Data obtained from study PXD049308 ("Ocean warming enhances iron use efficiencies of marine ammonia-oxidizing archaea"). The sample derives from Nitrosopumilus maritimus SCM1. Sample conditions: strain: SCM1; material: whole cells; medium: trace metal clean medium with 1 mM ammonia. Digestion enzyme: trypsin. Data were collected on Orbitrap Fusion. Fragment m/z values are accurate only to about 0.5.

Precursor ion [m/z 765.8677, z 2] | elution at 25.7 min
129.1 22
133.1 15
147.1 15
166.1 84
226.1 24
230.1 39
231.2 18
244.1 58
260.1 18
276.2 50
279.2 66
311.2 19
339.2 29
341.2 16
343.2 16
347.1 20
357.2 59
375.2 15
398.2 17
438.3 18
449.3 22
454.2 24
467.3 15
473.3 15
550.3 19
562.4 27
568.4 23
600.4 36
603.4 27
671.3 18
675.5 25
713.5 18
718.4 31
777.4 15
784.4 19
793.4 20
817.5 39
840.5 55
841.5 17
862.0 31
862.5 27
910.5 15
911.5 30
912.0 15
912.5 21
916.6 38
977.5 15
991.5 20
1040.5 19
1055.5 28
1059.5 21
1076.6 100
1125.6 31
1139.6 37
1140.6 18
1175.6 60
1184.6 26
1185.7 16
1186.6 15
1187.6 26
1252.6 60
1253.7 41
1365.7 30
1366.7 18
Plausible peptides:
- AGFAESQPHDVLLM[+15.9949] [very high, 99%]
Modified residues: oxidation on M14
Monoisotopic mass: 1529.7184 Da
Share of listed intensity explained: 35%
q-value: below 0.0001
Organism: Nitrosopumilus maritimus
Neutral mass: 1529.721 Da
Order taken from the database: A1-G2, S6-Q7, P8-D10
Assignments: y1 (166.1) | y2 (279.2) | b12 (1252.6) | y7 (840.5) | b3 (276.2) | b12 isotope (1253.7) | b11 (1139.6) | b13 (1365.7) | y9 (1055.5) | y10 (1184.6) | b2 (129.1) | b4 (347.1) | b10 (1040.5) | b13 isotope (1366.7) | b11 isotope (1140.6) | y7 isotope (841.5) | y10 isotope (1185.7) | y3-NH3 (375.2) | y4-H2O (473.3)